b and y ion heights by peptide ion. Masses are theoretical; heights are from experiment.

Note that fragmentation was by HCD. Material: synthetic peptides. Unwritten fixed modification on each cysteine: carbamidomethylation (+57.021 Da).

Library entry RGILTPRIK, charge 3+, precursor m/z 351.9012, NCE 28
147.113 3 y1+
214.130 3 b2+
257.179 14 y4++
260.197 1 y2+
271.176 3 b5++
307.703 3 y5++
327.214 66 b3+
397.753 11 b7++
416.298 4 y3+
440.298 77 b4+
454.295 3 b8++
513.351 100 y4+
541.346 4 b5+
614.398 15 y5+
727.482 2 y6+

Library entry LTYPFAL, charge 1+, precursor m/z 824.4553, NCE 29
203.139 1 y2+
215.139 1 b2+
350.207 3 y3+
378.202 1 b3+
447.260 100 y4+
475.255 3 b4+
610.324 27 y5+
622.324 3 b5+
693.361 11 b6+
711.371 1 y6+

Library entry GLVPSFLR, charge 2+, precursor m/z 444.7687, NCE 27
171.113 22 b2+
175.119 2 y1+
270.181 7 b3+
310.182 46 y5++
359.716 4 y6++
435.271 3 y3+
522.303 10 y4+
601.334 2 b6+
619.356 100 y5+
718.425 6 y6+

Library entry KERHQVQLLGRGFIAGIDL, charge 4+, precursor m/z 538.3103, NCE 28
132.102 40 y1+
247.129 46 y2+
340.185 2 b5++
389.720 7 b6++
453.749 8 b7++
510.291 8 b8++
517.295 5 b13+++
554.990 12 b14+++
566.833 7 b9++
578.669 26 b15+++
579.665 2 y16+++
597.676 90 b16+++
635.371 12 b17+++
673.394 2 b11++
673.713 100 b18+++
674.713 13 y18+++
775.439 7 b13++
831.981 12 b14++
867.500 10 b15++
896.010 83 b16++

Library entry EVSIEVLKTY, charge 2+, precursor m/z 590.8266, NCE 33
182.081 29 y1+
229.118 56 b2+
283.129 35 y2+
316.150 16 b3+
411.224 100 y3+
429.234 46 b4+
433.255 2 y7++
524.308 41 y4+
558.277 7 b5+
623.376 27 y5+
657.345 3 b6+
752.419 54 y6+
865.503 11 y7+
952.535 34 y8+
999.572 3 b9+

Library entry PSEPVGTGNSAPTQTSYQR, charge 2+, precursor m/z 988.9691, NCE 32
175.119 4 y1+
185.092 4 b2+
303.178 5 y2+
314.135 23 b3+
411.187 9 b4+
466.241 4 y3+
510.256 16 b5+
526.262 5 y9++
553.273 9 y4+
654.321 12 y5+
668.325 7 b7+
782.379 5 y6+
832.405 47 y16++
883.427 4 y7+
980.480 100 y8+
997.458 9 b11+
1051.517 21 y9+
1138.549 18 y10+
1252.592 5 y11+
1309.613 18 y12+
1410.661 9 y13+
1467.682 19 y14+
1663.803 4 y16+

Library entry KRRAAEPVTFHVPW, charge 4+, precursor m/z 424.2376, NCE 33
205.097 14 y1+
238.145 4 b6+++
270.496 13 b7+++
292.193 5 b5++
302.150 19 y2+
337.202 3 b9+++
356.714 100 b6++
401.218 3 y3+
405.241 68 b7++
431.911 15 b11+++
454.775 24 b8++
464.933 1 b12+++
505.299 14 b9++
578.833 59 b10++
647.362 22 b11++
696.897 3 b12++

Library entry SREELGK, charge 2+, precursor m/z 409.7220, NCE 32
147.113 32 y1+
204.134 45 y2+
244.140 6 b2+
251.616 3 b4++
317.218 14 y3+
373.183 9 b3+
502.226 100 b4+
575.304 5 y5+
615.310 38 b5+
672.331 64 b6+

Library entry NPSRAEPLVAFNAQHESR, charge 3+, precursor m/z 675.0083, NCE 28
175.119 33 y1+
262.151 50 y2+
376.688 50 b7++
391.194 33 y3+
421.199 33 y7++
433.230 50 b8++
482.764 67 b9++
494.733 33 y8++
518.283 67 b10++
528.253 50 y4+
530.252 33 y9++
655.316 67 b6+
656.311 83 y5+
684.357 17 b13++
727.348 67 y6+
841.391 100 y7+
865.453 100 b8+
964.521 50 b9+
988.460 67 y8+
1035.558 83 b10+
1059.497 67 y9+

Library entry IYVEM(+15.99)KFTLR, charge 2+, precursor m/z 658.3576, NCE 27
175.119 14 y1+
277.155 85 b2+
288.203 6 y2+
376.223 16 b3+
389.251 17 y3+
406.228 8 y6++
470.750 12 y7++
505.266 9 b4+
520.284 100 y8++
536.319 29 y4+
601.816 82 y9++
652.301 6 b5+
664.414 21 y5+
780.396 4 b6+
811.449 24 y6+
927.464 6 b7+
940.492 55 y7+
1039.560 61 y8+
1141.596 2 b9+
1202.624 6 y9+

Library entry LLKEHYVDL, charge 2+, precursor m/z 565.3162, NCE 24
227.175 21 b2+
247.129 36 y2+
392.721 7 b6++
442.255 36 b7++
452.232 21 y7++
499.769 100 b8++
508.774 29 y8++
509.261 21 y4+
621.372 14 b5+
784.435 14 b6+
883.504 29 b7+
903.457 36 y7+
1016.541 7 y8+

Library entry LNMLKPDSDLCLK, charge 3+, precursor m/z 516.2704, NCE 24
147.113 1 y1+
228.134 30 b2+
260.197 1 y2+
359.175 7 b3+
420.228 3 y3+
474.229 9 y8++
533.312 7 y4+
538.276 30 y9++
594.818 24 y10++
648.339 4 y5+
660.339 100 y11++
717.360 84 y12++
735.371 4 y6+
850.398 2 y7+
947.450 32 y8+
1075.545 2 y9+